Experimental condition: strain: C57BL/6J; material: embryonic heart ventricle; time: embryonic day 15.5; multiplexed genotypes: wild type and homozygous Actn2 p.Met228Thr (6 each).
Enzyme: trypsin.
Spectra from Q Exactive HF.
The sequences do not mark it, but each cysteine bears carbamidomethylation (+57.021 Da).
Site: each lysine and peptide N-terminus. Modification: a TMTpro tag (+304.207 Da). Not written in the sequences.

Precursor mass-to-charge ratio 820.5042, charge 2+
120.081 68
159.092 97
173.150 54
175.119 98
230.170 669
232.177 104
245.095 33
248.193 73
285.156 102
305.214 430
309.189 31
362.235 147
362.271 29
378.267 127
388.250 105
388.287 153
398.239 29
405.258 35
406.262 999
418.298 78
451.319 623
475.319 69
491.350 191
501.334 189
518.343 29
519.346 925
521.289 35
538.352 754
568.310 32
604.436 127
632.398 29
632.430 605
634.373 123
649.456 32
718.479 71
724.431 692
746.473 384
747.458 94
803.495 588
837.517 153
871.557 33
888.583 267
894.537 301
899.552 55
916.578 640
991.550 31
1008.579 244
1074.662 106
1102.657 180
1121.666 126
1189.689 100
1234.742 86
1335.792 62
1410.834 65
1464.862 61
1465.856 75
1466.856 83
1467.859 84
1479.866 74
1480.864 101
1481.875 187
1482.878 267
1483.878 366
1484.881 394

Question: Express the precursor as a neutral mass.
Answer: 1638.994 Da, calculated as (m/z − 1.00728) × 2.

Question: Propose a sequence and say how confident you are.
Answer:
  TLINGLWSK | 0.99

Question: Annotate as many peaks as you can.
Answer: b1 at 406.262, b2 at 519.346, y2 at 538.352, y3 at 724.431, b6 at 916.578, y1 at 451.319, b3 at 632.430, b5 at 803.495, cleaved tag at 305.214, b4 at 746.473, y5 at 894.537, a6 at 888.583, y6 at 1008.579, a2 at 491.350, b2-H2O at 501.334, b7 at 1102.657, y4 at 837.517, a3 at 604.436, a1 at 378.267, y7 at 1121.666, a7 at 1074.662, internal-ING at 285.156, b8 at 1189.689, W immonium at 159.092, y8 at 1234.742, a4 at 718.479, b6-NH3 at 899.552, y6-NH3 at 991.550, internal-LING at 398.239

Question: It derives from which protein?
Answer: Hemoglobin subunit epsilon-Y2 (Hbb-y, P02104), residues 10 to 18.

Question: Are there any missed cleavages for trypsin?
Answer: None were missed.

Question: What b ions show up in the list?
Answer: b1, b2, b3, b4, b5, b6, b7 and b8.